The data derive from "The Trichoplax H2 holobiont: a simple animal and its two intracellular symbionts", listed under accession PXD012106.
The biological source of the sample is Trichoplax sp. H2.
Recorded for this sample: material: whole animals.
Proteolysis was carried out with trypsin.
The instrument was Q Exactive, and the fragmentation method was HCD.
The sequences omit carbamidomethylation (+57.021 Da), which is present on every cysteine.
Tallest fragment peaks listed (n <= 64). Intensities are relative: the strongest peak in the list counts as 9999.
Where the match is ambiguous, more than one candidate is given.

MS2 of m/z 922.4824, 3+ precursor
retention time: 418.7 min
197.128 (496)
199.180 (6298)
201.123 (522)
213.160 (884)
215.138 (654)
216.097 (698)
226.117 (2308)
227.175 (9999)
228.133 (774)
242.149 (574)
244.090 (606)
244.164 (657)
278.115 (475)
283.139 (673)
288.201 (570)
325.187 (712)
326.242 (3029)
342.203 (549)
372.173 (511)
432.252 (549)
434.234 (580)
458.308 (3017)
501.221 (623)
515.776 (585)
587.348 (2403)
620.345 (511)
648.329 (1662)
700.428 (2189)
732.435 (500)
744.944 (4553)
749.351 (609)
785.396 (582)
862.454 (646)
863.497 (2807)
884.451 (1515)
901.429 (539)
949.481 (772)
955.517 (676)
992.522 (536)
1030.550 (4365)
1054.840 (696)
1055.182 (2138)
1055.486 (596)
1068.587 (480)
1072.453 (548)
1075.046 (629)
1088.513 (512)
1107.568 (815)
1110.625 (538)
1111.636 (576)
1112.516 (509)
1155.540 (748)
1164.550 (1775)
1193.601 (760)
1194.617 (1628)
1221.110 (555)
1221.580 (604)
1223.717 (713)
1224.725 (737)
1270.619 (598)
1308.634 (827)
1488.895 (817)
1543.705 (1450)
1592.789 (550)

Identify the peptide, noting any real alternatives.
LLVLDEADKLLSM[+15.9949]DSNEYLEGLIR
P(correct): 99%
Also possible: none found

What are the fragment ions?
b2 227.175, a2 199.180, b3 326.242, y4 458.308, y7 863.497, y5 587.348, y6 700.428, LV internal 213.160, y11 1308.634, y10 1193.601, y20-NH3++ 1155.540, b11 isotope 1224.725, b11 1223.717, NE-CO internal 216.097, NE internal 244.090, b10 isotope 1111.636, y2 288.201, y7++ 432.252, y6-NH3++ 342.203, b10 1110.625, y8 992.522, LS internal 201.123